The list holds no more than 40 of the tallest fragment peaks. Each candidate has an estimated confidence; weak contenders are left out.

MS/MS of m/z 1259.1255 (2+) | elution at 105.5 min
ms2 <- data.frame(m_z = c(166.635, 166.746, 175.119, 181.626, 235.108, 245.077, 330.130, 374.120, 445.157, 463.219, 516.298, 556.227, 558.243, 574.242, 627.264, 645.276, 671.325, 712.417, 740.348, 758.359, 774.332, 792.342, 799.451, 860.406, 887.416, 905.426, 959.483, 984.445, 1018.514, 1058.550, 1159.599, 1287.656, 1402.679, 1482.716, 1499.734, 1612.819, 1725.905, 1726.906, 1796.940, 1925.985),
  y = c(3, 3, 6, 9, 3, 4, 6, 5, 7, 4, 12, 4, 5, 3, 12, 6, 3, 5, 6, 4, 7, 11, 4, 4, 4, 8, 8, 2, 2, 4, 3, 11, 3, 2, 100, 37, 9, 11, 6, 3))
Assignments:
175.12 → y1 +R
516.30 → y4 +PML
712.42 → y6 +PV
799.45 → y7 +S
959.48 → y8 +C[Carbamidomethyl]
1058.55 → y9 +V
1159.60 → y10 +T
1287.66 → y11 +Q
1402.68 → y12 +D
1499.73 → y13 +P
1612.82 → y14 +L
1725.91 → y15 +I
1796.94 → y16 +A
1925.99 → y17 +E
235.11 → b2 +FS
463.22 → b4 +LD
792.34 → b7 +EEA
905.43 → b8 +I
1018.51 → b9 +L
1482.72 → y13-NH3
774.33 → b7-H2O
887.42 → b8-H2O
245.08 → internal DE
330.13 → internal EEA
374.12 → internal DEE
445.16 → internal DEEA
1726.91 → y15 iso1
Possible peptides: {"FSLDEEAILPDQTVC[Carbamidomethyl]SPVPMLR": 0.99}
Formula: C110H177N27O36S2; Monoisotopic mass: 2516.2291 Da; Precursor error: +2.9 ppm; Explained intensity: 82%; Bonds covered: 16 of 21; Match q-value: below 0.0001; Measured neutral mass: 2516.236 Da; Residues whose order the peaks leave open: F1-S2, L3-D4, P17-V18, P19-L21

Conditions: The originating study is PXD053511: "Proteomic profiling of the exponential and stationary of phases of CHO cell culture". Sample species: Cricetulus griseus. Experimental condition: strain: CHO-K1GS (non-antibody producing); material: cell pellet; medium: CD FortiCHO with 4 mM L-glutamine; treatment: cycloheximide before harvest; dose: 100 µg/ml for 5 min; time: 96 h (exponential phase). Proteolysis: trypsin. Note that the data were acquired on Orbitrap Eclipse with HCD fragmentation.